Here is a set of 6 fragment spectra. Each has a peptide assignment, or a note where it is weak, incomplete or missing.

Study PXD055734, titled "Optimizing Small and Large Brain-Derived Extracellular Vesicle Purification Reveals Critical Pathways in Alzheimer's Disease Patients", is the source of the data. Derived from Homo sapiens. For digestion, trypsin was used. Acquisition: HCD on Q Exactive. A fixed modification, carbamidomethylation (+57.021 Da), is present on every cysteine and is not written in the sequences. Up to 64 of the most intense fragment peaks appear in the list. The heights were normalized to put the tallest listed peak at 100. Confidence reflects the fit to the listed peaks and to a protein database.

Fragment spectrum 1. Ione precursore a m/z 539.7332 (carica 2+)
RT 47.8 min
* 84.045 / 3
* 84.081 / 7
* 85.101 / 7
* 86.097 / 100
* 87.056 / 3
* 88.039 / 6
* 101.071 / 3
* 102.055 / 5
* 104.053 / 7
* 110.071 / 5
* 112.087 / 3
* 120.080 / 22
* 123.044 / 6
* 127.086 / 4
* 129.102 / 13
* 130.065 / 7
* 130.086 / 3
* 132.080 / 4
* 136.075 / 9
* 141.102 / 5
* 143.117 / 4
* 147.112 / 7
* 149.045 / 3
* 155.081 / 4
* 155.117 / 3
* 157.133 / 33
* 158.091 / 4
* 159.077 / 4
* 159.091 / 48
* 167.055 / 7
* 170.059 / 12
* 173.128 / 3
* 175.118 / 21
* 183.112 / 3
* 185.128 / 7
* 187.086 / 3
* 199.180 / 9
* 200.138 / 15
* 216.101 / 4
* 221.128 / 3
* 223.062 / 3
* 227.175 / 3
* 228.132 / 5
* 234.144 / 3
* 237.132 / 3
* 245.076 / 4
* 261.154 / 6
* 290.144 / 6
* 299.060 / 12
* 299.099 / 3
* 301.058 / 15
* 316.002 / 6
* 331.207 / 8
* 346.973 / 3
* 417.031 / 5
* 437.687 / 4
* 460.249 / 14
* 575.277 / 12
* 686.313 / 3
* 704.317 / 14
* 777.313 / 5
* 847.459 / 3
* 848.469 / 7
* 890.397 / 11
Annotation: 175.118 y1 +R, 290.144 y2 +D, 777.313 y6, 437.687 y7^2 +P, 158.091 y1-NH3, 187.086 b2-H2O, 84.045 Imm-E-H2O, 88.039 Imm-D, 102.055 Imm-E, 112.087 Imm-R-NH3, 120.080 Imm-F, 159.091 Imm-W
Ranking:
1. FGPGEWDDR (prob. 65%)

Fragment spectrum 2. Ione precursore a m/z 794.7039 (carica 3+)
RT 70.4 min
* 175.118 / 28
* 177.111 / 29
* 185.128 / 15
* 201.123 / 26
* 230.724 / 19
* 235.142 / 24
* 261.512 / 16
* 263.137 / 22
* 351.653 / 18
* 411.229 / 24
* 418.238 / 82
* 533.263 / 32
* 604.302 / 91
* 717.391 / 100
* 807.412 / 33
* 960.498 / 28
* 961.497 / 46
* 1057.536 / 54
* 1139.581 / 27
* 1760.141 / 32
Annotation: 175.118 y1 +R, 418.238 y4 +GSV, 533.263 y5 +D, 604.302 y6 +A, 717.391 y7 +L, 1057.536 y10 +PGW, 185.128 b2 +LA, 807.412 b7
Ranking:
1. LAWHEGLDQCDPGWLADGSVR (prob. 90%)
Formula: C104H152N30O33S
Explained intensity: 58%
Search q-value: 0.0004

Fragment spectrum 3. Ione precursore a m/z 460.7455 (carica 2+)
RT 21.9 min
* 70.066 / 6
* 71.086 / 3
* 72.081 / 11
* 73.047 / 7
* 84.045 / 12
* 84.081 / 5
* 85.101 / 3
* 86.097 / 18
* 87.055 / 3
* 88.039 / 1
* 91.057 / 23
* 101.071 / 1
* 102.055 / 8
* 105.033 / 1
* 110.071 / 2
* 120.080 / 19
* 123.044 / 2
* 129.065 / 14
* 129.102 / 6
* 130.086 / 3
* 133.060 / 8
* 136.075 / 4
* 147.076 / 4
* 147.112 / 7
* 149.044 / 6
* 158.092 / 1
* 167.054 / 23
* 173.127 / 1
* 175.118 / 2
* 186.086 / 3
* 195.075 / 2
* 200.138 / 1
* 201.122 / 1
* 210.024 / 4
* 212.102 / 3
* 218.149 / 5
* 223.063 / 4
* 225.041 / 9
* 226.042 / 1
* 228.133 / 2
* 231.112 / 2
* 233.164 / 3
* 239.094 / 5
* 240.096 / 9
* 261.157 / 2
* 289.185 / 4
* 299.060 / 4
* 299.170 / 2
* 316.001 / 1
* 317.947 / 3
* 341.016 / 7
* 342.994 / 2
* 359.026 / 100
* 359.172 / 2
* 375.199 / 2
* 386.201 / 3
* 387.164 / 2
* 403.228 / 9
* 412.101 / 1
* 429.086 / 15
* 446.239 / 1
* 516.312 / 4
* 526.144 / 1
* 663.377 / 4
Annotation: 147.112 y1 +K, 218.149 y2 +A, 289.185 y3 +A, 403.228 y4 +N, 516.312 y5 +I, 663.377 y6 +F, 129.102 y1-H2O, 130.086 y1-NH3, 200.138 y2-H2O, 201.122 y2-NH3, 386.201 y4-NH3, 240.096 b2-H2O, 387.164 b3-H2O, 102.055 a1, 299.170 internal INA, 375.199 internal FIN, 446.239 internal FINA, 84.045 Imm-E-H2O, 84.081 Imm-K-NH3, 86.097 Imm-L/I, 87.055 Imm-N, 101.071 Imm-Q, 120.080 Imm-F
Ranking:
1. EQFINAAK (prob. 98%)
Formula: C41H65N11O13
Explained intensity: 30%
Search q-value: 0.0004

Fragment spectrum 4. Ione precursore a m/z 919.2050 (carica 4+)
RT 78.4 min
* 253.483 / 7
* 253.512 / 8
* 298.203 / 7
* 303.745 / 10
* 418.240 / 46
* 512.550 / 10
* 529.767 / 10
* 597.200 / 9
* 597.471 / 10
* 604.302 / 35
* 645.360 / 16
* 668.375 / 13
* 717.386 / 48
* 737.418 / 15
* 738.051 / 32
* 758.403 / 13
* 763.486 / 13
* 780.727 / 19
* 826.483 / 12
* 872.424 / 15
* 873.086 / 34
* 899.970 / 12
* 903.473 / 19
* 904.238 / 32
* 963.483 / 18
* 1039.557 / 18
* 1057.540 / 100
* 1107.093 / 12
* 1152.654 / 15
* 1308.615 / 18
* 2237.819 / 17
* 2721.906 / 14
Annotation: 418.240 y4, 604.302 y6 +AD, 717.386 y7 +L, 903.473 y8 +W, 1057.540 y10 +PG, 668.375 b7, 1039.557 b11, 1152.654 b12 +L, 645.360 b13^2 +H, 737.418 b15^2 +LA
Ranking:
1. RQGAALASVGQLHLAWHEGLDQCDPGWLADGSVR at M+3 (prob. 85%)
Formula: C159H244N50O49S
Explained intensity: 49%

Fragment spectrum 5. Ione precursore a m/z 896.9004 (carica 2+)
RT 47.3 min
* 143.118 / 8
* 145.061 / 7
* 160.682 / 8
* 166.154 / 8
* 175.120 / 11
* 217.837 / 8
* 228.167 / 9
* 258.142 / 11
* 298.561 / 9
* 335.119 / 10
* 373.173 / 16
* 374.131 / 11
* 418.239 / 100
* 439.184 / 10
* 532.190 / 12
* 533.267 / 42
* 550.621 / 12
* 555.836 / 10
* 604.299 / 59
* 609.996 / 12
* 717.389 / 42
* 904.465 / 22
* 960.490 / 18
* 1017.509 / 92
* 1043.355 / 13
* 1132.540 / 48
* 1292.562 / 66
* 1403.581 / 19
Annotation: 175.120 y1 +R, 418.239 y4 +GSV, 533.267 y5 +D, 604.299 y6 +A, 717.389 y7 +L, 960.490 y9 +GW, 1017.509 y10 +G, 1132.540 y11 +D, 1292.562 y12 +C, 145.061 b2 +SG, 258.142 b3 +L, 373.173 b4 +D, 1403.581 y13-NH3
Ranking:
1. SGLDQCDGGWLADGSVR (prob. 99%)
Formula: C73H113N23O28S
Explained intensity: 77%
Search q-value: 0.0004

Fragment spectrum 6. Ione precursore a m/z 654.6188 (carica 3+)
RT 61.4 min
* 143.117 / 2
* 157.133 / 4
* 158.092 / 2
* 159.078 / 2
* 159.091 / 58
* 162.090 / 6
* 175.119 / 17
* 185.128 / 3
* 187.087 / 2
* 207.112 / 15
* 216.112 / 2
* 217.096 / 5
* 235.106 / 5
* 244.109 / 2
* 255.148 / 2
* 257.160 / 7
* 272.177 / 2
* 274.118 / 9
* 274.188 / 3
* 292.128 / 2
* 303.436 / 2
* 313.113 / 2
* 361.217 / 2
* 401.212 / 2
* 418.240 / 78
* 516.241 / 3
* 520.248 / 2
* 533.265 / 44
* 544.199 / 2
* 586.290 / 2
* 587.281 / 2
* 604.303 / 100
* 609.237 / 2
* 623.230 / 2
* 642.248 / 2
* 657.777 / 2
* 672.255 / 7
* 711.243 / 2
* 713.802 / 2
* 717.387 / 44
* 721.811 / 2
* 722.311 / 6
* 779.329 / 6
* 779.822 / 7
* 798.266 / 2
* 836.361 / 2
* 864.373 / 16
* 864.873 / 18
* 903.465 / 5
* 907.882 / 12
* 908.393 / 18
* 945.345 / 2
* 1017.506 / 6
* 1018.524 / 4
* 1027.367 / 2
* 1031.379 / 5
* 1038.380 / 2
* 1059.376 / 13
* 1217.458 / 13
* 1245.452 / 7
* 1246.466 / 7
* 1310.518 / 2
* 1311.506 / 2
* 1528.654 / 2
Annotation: 175.119 y1 +R, 274.188 y2 +V, 361.217 y3 +S, 418.240 y4 +G, 533.265 y5 +D, 604.303 y6 +A, 717.387 y7 +L, 903.465 y8 +W, 1017.506 y10 +GG, 657.777 y12^2 +CD[+21.9819], 721.811 y13^2 +Q, 779.329 y14^2 +D, 864.373 y16^2 +GL, 907.882 y17^2 +S, 235.106 b2 +FS, 292.128 b3 +G, 945.345 b8, 1059.376 b10 +GG, 1245.452 b11 +W, 158.092 y1-NH3, 257.160 y2-NH3, 401.212 y4-NH3, 516.241 y5-NH3, 586.290 y6-H2O, 587.281 y6-NH3, 217.096 b2-H2O, 274.118 b3-H2O, 207.112 a2, 1031.379 a10, 1217.458 a11, 157.133 internal LA-CO, 185.128 internal LA, 216.112 internal GW-CO, 244.109 internal GW, 159.091 Imm-W, 864.873 y16^2+i, 1246.466 b11+i
Ranking:
1. FSGLDQCDGGWLADGSVR plus a sodium ion in place of a proton (+21.982 Da), site not determined (prob. 90%)